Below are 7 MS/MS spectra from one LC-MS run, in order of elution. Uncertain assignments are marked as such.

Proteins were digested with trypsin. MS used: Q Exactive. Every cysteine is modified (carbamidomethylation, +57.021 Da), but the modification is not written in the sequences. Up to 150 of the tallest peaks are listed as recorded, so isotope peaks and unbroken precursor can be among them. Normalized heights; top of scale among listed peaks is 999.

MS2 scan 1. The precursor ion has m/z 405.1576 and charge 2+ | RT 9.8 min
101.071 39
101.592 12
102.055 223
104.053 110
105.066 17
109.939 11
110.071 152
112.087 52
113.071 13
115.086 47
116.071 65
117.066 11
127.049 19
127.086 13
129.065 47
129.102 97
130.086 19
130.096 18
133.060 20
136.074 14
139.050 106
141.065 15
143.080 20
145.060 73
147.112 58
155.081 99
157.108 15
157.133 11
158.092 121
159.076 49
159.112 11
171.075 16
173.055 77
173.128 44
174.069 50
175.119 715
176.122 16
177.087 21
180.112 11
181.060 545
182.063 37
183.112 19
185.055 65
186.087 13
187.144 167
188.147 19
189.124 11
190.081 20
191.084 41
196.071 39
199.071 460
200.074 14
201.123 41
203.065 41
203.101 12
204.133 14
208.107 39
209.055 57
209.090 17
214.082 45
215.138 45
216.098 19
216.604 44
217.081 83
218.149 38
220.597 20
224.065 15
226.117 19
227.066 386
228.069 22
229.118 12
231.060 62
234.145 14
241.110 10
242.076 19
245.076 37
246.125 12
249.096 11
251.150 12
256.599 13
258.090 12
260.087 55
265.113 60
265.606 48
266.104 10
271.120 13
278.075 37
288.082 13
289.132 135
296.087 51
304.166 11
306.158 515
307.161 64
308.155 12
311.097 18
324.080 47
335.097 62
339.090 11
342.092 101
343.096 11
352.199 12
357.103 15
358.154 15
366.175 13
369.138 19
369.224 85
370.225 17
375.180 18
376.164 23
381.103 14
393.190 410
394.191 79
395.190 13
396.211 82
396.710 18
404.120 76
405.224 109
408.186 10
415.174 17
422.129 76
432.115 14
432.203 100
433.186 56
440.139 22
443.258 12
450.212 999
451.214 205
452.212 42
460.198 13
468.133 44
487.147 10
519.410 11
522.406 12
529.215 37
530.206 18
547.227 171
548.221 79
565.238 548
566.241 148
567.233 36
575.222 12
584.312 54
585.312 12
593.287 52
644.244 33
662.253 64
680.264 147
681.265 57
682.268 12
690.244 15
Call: EDDGSMR (98%)
PTMs: none | Formula: C29H48N10O15S | Order not shown by the fragments: none
Fragment annotation:
* 450.212 = y4
* 175.119 = y1
* 565.238 = y5
* 306.158 = y2
* 393.190 = y3
* 227.066 = b2-H2O
* 102.055 = a1
* 451.214 = y4 M+1
* 547.227 = y5-H2O
* 566.241 = y5 M+1
* 680.264 = y6
* 289.132 = y2-NH3
* 158.092 = y1-NH3
* 104.053 = imm(M)
* 342.092 = b3-H2O
* 432.203 = y4-H2O
* 217.081 = a2
* 394.191 = y3 M+1
* 173.055 = DG internal
* 145.060 = GS internal
* 662.253 = y6-H2O
* 307.161 = y2 M+1
* 231.060 = DD internal
* 681.265 = y6 M+1
* 433.186 = y4-NH3
* 260.087 = DGS internal
* 112.087 = imm(R-NH3)
* 216.604 = y4-H2O++
* 203.065 = DD-CO internal
* 245.076 = b2
* 376.164 = y3-NH3
* 228.069 = b2-H2O M+1
* 242.076 = DGS-H2O internal
* 127.049 = GS-H2O internal
* 375.180 = y3-H2O
* 176.122 = y1 M+1
* 157.108 = y1-H2O
* 288.082 = DDG internal
* 682.268 = y6 M+2
* 117.066 = GS-CO internal
* 343.096 = b3-H2O M+1

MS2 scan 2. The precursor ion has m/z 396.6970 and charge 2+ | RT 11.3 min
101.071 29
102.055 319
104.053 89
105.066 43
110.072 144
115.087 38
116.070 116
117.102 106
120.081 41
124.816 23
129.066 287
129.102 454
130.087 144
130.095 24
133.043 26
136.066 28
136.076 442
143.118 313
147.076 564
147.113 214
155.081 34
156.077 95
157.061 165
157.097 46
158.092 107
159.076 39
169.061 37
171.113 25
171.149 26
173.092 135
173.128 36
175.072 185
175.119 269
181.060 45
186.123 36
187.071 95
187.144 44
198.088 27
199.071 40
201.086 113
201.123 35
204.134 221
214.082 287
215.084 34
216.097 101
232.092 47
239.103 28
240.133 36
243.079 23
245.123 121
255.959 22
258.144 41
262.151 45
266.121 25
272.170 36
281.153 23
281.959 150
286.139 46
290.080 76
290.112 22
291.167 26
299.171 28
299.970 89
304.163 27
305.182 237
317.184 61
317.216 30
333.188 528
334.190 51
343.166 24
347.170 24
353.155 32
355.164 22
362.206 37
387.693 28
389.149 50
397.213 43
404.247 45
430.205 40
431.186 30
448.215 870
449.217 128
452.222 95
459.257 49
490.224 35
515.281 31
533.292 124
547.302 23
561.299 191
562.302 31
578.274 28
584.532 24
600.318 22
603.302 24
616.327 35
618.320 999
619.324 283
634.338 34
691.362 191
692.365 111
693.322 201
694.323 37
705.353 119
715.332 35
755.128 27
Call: unknown

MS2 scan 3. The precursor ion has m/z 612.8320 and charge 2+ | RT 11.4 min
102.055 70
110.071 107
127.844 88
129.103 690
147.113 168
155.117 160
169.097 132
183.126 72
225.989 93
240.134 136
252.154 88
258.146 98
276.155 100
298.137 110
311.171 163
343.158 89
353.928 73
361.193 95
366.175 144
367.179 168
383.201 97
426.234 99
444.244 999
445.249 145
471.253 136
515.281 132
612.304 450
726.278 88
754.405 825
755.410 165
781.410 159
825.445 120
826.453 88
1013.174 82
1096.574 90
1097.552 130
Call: no reliable match

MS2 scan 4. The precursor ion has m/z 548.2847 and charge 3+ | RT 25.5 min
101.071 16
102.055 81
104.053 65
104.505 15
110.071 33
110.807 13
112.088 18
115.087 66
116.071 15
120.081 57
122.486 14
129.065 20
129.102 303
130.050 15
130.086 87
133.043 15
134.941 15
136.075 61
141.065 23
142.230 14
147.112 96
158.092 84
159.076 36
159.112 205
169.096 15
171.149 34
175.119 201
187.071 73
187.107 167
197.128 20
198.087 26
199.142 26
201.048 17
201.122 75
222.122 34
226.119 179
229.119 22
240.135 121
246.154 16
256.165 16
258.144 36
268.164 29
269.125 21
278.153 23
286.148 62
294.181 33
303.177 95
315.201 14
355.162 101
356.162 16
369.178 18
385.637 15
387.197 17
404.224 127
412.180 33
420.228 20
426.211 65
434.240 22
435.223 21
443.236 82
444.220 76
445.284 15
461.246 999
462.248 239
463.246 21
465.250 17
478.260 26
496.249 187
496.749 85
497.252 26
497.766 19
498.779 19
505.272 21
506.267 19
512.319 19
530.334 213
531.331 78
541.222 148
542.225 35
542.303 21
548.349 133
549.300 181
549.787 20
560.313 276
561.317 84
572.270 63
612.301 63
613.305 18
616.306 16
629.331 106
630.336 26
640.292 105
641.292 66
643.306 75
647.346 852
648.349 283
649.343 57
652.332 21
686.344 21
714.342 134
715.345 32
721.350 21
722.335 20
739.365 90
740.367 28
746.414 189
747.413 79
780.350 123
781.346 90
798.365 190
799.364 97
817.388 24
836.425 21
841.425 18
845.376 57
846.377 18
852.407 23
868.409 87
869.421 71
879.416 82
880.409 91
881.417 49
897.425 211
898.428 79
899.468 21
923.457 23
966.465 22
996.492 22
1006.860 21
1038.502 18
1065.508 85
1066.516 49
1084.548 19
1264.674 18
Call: no reliable match

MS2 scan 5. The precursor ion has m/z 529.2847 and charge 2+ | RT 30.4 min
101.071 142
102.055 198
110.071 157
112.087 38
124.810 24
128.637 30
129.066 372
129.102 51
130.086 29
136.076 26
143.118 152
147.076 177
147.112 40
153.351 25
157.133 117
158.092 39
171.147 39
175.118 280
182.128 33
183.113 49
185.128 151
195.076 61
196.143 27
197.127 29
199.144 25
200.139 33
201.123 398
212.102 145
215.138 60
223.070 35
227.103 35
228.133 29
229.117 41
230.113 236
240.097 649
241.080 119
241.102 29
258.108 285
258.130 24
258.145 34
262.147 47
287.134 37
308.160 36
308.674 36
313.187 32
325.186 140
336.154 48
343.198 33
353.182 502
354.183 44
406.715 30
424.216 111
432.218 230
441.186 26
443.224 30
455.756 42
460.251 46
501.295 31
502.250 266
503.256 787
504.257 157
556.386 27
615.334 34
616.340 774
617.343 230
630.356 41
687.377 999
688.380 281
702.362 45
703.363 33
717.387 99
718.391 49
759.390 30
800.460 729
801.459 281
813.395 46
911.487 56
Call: unassigned

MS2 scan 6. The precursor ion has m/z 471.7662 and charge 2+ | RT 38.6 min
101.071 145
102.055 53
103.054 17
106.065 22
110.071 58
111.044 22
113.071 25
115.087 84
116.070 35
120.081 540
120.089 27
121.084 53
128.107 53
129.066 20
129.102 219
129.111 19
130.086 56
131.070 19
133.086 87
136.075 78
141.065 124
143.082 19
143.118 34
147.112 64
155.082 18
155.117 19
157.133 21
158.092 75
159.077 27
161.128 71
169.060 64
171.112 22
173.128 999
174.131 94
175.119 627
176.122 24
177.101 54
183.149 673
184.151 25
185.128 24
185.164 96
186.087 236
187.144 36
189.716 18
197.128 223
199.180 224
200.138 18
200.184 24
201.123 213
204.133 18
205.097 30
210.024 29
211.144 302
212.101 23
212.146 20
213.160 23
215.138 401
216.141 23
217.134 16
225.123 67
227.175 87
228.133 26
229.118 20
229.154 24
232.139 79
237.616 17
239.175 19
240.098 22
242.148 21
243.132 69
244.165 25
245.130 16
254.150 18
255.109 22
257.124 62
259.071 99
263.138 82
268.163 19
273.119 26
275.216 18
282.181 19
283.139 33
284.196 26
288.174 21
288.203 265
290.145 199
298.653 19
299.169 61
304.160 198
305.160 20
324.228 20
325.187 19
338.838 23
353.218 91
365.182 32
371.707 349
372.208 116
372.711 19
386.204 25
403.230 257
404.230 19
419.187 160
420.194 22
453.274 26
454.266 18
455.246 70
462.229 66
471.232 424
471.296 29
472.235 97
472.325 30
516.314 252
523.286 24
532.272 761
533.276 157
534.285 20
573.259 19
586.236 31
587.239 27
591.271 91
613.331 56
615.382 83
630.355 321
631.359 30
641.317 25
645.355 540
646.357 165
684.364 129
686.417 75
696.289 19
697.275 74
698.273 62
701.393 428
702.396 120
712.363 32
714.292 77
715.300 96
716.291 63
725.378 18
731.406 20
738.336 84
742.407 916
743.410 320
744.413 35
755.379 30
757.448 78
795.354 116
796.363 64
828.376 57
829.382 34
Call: TVPLIEDR (95%)
PTMs: none | Formula: C41H71N11O14 | Order not shown by the fragments: T1-V2
Fragment annotation:
* 173.128 = a2
* 742.407 = y6
* 532.272 = y4
* 175.119 = y1
* 645.355 = y5
* 371.707 = y6++
* 743.410 = y6 M+1
* 201.123 = b2
* 290.145 = y2
* 646.357 = y5 M+1
* 419.187 = y3
* 533.276 = y4 M+1
* 372.208 = y6++ M+1
* 174.131 = a2 M+1
* 158.092 = y1-NH3
* 102.055 = imm(E)
* 744.413 = y6 M+2
* 273.119 = y2-NH3
* 176.122 = y1 M+1
* 420.194 = y3 M+1
* 324.228 = PLI internal
* 129.111 = imm(R)
* 372.711 = y6++ M+2
* 725.378 = y6-NH3

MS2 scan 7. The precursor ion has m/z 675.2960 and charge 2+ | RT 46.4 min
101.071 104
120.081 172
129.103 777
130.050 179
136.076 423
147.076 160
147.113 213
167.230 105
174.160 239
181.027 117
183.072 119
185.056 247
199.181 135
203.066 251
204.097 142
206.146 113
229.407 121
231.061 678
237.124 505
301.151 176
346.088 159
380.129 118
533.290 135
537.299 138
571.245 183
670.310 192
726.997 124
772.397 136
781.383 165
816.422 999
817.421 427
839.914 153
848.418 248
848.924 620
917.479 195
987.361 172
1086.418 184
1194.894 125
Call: DDDSTPWSEAVK (95%)
PTMs: none | Formula: C57H84N14O24 | Order not shown by the fragments: P6-W7, S8-V11
Fragment annotation:
* 816.422 = y7
* 129.103 = y1-H2O
* 231.061 = b2
* 817.421 = y7 M+1
* 203.066 = a2
* 147.113 = y1
* 917.479 = y8
* 1086.418 = b10-H2O
* 346.088 = b3
* 533.290 = y5